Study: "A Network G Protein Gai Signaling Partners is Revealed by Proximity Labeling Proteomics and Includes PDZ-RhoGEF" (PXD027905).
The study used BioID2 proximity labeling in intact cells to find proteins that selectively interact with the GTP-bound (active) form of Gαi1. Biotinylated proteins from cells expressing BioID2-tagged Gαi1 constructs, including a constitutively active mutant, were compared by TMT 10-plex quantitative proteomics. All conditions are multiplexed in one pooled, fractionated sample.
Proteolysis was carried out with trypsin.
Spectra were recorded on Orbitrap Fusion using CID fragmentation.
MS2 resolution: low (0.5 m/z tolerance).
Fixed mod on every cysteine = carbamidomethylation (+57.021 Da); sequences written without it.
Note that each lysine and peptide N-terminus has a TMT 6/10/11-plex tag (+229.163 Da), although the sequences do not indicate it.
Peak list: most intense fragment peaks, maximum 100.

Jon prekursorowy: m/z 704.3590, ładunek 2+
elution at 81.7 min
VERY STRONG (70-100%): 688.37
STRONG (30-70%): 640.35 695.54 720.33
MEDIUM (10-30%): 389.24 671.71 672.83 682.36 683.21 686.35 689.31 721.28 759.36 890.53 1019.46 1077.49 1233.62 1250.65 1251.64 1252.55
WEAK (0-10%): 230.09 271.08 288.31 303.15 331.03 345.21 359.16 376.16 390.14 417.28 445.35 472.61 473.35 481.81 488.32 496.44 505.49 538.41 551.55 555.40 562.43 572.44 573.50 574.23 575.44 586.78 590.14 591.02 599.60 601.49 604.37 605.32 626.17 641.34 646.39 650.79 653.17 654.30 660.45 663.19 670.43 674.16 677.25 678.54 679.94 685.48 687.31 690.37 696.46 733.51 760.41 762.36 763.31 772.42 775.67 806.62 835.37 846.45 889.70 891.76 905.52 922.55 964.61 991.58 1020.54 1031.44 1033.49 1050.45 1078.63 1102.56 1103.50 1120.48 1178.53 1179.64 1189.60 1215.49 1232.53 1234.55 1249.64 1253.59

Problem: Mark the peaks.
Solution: 288.31 y2 +LR | 389.24 y3 +T | 720.33 y6 +AME | 835.37 y7 +D | 1077.49 y9 +NQ | 445.35 b2 +TN | 688.37 b4 +QD | 759.36 b5 +A | 890.53 b6 +M | 1019.46 b7 +E | 1120.48 b8 +T | 1233.62 b9 +L | 555.40 b3-H2O | 670.43 b4-H2O | 1102.56 b8-H2O | 1215.49 b9-H2O | 303.15 a1 | 417.28 a2 | 695.54 precursor-H2O^2 | 390.14 y3 isotope | 689.31 b4 isotope | 721.28 y6 isotope | 760.41 b5 isotope | 1020.54 b7 isotope | 1078.63 y9 isotope | 1234.55 b9 isotope

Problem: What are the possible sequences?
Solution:
1. TNQDAMETLR [confident, 99%]

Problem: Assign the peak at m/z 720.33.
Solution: That's y6 at m/z 720.33, in other words the last 6 residues (AMETLR), charge 1+.

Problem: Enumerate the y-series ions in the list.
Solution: y2, y3, y6, y7 and y9.

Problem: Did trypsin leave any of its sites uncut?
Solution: No missed cleavages.

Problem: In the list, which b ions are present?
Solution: b2, b4, b5, b6, b7, b8 and b9.